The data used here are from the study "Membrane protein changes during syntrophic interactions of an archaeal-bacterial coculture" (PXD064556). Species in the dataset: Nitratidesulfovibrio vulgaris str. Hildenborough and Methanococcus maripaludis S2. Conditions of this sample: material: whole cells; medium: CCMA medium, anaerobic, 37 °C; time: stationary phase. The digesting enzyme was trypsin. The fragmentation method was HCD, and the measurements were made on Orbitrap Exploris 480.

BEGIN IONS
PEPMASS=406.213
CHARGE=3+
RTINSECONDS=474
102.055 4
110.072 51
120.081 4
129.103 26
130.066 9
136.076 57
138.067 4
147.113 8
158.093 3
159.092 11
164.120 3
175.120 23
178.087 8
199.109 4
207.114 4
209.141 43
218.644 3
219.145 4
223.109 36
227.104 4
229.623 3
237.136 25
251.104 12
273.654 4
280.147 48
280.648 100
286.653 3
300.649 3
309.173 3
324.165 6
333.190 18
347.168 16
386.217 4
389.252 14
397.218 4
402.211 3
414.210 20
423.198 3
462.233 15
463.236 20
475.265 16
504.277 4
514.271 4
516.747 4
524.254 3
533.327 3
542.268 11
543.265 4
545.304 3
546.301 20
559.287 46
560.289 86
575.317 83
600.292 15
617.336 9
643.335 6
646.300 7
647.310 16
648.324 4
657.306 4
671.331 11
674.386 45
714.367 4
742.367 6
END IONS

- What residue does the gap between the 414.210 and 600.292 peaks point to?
  The residue matching the gap of 186.082 is tryptophan (W), residue mass 186.079.

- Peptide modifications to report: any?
  None.

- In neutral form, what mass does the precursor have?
  (m/z − 1.00728) × 3 = 1215.617 Da.

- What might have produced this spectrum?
  * RGAEWAAKGDR [99%]

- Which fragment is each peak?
  102.055 imm(E); 158.093 y1-17; 159.092 imm(W); 175.120 y1; 229.623 y4-17^2; 273.654 y5^2; 300.649 b5^2; 309.173 y6^2; 347.168 y3; 386.217 a4; 402.211 y7^2; 414.210 b4; 475.265 y4; 546.301 y5; 600.292 b5; 617.336 y6; 643.335 a6; 671.331 b6; 714.367 a7; 742.367 b7
Further peaks fit a co-eluting peptide: HVADTLR/2 at m/z 406.23, with 237.136 b2; 389.252 y3; 423.198 b4; 504.277 y4; 575.317 y5; 674.386 y6